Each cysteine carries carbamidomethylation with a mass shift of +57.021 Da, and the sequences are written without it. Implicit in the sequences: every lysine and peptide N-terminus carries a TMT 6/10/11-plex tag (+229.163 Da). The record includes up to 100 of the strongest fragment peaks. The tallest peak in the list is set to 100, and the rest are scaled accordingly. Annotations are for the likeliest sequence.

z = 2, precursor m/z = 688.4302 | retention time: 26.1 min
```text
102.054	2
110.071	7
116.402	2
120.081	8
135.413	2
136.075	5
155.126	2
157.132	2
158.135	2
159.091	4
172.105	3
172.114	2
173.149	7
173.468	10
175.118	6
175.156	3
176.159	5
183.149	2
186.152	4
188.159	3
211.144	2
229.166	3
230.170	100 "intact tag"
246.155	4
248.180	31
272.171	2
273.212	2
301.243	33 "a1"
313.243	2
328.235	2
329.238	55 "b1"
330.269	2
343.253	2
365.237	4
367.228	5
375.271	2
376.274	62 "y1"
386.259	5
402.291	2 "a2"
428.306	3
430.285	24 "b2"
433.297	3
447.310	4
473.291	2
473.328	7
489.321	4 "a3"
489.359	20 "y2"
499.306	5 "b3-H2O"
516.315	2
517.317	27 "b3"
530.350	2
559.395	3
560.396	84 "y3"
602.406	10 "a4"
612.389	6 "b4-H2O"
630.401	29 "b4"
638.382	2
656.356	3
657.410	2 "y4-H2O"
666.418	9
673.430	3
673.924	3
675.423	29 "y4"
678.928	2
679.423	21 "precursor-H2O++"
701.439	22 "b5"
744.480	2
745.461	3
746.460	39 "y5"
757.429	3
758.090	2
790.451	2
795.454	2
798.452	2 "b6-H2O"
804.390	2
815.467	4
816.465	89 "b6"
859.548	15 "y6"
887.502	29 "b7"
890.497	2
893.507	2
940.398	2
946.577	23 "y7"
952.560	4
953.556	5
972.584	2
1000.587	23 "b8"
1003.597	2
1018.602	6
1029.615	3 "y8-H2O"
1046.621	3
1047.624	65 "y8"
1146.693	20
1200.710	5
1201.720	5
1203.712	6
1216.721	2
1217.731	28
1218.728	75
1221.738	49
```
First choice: VTSLADALK
Match confidence: confident, 99%
Modifications: only the fixed ones
Calculated mass: 1374.8488 Da
Intensity explained: 65%
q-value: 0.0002
Protein: Ribose-phosphate pyrophosphokinase 1 (CTHT_0032280, G0S554)
Residues: 178-186
Order not shown by the fragments: none

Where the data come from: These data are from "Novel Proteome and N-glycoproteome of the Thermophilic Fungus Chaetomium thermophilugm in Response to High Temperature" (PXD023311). Organism: Thermochaetoides thermophila. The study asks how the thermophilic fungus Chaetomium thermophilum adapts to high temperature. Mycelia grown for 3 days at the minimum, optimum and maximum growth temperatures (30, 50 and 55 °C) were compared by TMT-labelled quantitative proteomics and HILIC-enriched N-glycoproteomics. Sample details: strain: CGMCC 3.17990; material: mycelium; medium: CCM medium; time: 3 days growth; temperature: 30, 50 and 55 °C mixed in one TMT set; fraction: 14. The peptides result from digestion with trypsin. The measurements used Q Exactive Plus as the mass spectrometer and HCD for fragmentation.